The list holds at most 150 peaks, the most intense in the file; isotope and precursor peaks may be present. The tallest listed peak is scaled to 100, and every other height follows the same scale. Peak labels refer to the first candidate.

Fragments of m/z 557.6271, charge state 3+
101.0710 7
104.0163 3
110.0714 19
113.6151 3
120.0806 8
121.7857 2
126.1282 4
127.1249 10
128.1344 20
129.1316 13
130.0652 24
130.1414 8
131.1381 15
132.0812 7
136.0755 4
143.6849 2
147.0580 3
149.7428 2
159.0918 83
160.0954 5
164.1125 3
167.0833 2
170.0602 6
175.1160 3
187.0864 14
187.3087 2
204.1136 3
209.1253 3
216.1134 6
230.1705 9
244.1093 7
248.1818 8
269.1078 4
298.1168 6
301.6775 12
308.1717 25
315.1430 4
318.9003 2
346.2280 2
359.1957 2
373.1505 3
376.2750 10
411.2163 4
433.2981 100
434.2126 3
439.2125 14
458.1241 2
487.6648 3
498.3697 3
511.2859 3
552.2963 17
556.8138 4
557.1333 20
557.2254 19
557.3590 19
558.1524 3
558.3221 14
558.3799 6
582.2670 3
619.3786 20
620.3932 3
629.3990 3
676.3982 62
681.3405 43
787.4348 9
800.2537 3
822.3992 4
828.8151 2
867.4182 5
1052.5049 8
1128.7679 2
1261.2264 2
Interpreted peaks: 376.2750 -> y(1), 433.2981 -> y(2), 619.3786 -> y(3), 676.3982 -> y(4), 308.1717 -> b(3), 439.2125 -> b(4), 552.2963 -> b(5), 681.3405 -> b(6), 867.4182 -> b(7), 434.2126 -> b(7)++, 1052.5049 -> b(9), 301.6775 -> y(3)-NH3++, 787.4348 -> y(5)-NH3, 411.2163 -> a(4), 216.1134 -> int GW-CO, 244.1093 -> int GW, 269.1078 -> int HM, 315.1430 -> int WQ, 101.0710 -> imm. Q, 110.0714 -> imm. H, 159.0918 -> imm. W, 230.1705 -> whole tag, 126.1282 -> reporter ion, 127.1249 -> reporter ion, 128.1344 -> reporter ion, 129.1316 -> reporter ion, 130.1414 -> reporter ion, 131.1381 -> reporter ion, 160.0954 -> imm. W M+1
Likeliest peptide: VAHMIEWQGWGK(tmt) [confident, 99%]
Modifications: a TMT 6/10/11-plex tag on K12 | Bond coverage: 9 of 11 | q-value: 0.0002 | Protein match: Protein FAM131B (Fam131b, Q3TY60) | Species: Mus musculus | Residues the ladder does not order: V1-H3

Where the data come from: The biological source of the sample is Mus musculus. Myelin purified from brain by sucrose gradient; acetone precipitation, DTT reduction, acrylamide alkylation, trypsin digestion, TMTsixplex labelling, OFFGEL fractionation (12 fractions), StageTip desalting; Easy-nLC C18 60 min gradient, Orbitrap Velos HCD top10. The proteins were cleaved with trypsin. Acquired on LTQ Orbitrap Velos. Fragments with a clear isotope pattern were recalculated as singly charged ions.